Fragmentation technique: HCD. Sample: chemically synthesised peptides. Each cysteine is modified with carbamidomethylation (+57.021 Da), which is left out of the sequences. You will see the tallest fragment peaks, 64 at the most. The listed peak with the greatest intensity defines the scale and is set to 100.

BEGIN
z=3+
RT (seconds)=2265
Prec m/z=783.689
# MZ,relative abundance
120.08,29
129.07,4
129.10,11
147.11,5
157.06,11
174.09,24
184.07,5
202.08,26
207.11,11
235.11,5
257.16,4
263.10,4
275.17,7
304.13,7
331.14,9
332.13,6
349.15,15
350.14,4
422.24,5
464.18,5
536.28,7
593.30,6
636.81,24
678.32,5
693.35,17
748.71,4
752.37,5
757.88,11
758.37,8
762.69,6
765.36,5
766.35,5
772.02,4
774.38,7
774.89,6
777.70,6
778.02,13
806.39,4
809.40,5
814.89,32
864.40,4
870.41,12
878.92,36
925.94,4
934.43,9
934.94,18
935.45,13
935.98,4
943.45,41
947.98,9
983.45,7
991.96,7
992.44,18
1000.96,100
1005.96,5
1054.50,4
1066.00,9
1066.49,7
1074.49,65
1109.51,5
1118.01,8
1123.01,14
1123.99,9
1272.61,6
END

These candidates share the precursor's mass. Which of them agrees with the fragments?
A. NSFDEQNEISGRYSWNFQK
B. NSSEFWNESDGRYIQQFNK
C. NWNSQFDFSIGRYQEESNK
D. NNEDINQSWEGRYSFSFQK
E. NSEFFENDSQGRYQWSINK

The answer is NSFDEQNEISGRYSWNFQK, option A. Matching b and y ions: 19 for A, 5 for B, 2 for C, 4 for D and 4 for E.

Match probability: 99%
Fragment annotation:
imm F	120.08
y1-18	129.10
y1	147.11
a2	174.09
b2-18	184.07
b2	202.08
internal SF-28	207.11
internal SF	235.11
y2-18	257.16
internal FD	263.10
y2	275.17
b3-18	331.14
b3-17	332.13
b3	349.15
y3	422.24
b4	464.18
y4	536.28
y9(2+)	593.30
y10(2+)	636.81
y11(2+)	693.35
y12(2+)	757.88
p-17(3+)	778.02
y13-17(2+)	806.39
y6	809.40
y13(2+)	814.89
y14-17(2+)	870.41
y14(2+)	878.92
y15-18(2+)	934.43
y15-17(2+)	934.94
y15(2+)	943.45
y16-18(2+)	991.96
y16-17(2+)	992.44
y16(2+)	1000.96
y17(2+)	1074.49
y18(2+)	1118.01
y10	1272.61